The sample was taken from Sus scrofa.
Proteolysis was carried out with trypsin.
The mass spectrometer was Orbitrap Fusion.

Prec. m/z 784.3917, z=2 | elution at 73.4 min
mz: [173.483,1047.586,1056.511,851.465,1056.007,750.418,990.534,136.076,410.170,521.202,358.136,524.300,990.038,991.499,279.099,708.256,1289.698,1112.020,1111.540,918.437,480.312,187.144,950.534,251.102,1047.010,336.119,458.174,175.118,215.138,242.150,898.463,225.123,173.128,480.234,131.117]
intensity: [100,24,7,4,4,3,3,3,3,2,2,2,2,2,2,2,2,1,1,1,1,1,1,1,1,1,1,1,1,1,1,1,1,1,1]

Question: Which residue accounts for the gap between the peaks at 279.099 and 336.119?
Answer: The two peaks differ by 57.020; this matches glycine (G), residue mass 57.021.

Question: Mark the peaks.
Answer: y1 +R 175.118, y6 750.418, y7 +T 851.465, y8 +V 950.534, y9 +P 1047.586, y9^2 524.300, y12 +GGQ 1289.698, b2 +YD 279.099, b3 +G 336.119, b5 +GQ 521.202, a2 251.102, internal DGGQ 358.136, imm(Y) 136.076

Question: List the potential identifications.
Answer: YDGGQPVTGYLLER (very high, 99%)

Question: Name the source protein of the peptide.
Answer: Myosin-binding protein C, fast-type (MYBPC2, A0A5G2QJC1), residues 764 to 777 (shared; other genes: 10).

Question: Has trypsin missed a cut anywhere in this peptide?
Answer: Missed cleavages: none.

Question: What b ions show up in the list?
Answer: b2, b3 and b5.

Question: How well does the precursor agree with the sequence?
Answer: That is an error of +0.7 ppm, since the calculated m/z is 784.3912.